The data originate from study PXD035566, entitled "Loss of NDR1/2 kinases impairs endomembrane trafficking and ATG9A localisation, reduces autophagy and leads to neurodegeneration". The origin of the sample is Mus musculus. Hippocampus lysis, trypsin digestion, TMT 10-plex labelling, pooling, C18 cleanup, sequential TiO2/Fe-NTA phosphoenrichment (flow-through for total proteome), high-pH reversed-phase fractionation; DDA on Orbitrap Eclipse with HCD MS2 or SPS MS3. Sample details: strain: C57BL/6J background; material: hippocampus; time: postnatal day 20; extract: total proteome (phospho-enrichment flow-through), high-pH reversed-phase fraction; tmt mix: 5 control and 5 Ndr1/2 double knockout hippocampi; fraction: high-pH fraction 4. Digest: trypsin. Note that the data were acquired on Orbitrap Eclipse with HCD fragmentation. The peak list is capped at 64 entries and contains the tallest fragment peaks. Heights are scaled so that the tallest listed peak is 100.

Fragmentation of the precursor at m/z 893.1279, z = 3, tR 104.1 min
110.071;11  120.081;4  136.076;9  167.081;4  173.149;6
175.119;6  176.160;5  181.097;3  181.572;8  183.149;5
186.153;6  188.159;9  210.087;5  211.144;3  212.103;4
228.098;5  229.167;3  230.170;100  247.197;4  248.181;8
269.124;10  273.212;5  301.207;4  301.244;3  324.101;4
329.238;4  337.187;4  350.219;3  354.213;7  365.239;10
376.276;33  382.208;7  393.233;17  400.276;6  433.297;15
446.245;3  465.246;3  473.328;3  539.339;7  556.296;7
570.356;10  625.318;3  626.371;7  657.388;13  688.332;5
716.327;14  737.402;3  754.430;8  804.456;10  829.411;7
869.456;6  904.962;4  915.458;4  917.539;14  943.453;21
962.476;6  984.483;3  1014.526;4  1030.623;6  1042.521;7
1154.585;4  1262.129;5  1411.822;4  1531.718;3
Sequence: [TMT6plex]-YYC[Carbamidomethyl]LNVPLRDGIDDQSYK[TMT6plex] 0.99
Modifications: a TMT 6/10/11-plex tag on the N-terminus, carbamidomethylation on C3 and a TMT 6/10/11-plex tag on K18
Molecular formula: C114[13C]8H187N27[15N]2O36S
Theoretical neutral mass: 2676.3623 Da
Bond coverage: 13 of 17
Protein: Histone deacetylase 3 (Hdac3, O88895)
Position in protein: 216-233
Taxon: Mus musculus
Observed mass: 2676.362 Da
Order taken from the database: P7-D10, G11-I12
Peak annotations:
imm(Y)	136.08
whole tag	230.17
a1	365.24
y1	376.28
b1	393.23
y2	539.34
b2	556.30
y3	626.37
a3	688.33
b3	716.33
y4-NH3	737.40
y4	754.43
b4	829.41
y5	869.46
b13²⁺	904.96
a5	915.46
b5	943.45
b14²⁺	962.48
y6	984.48
a6	1014.53
b6	1042.52
y8	1154.59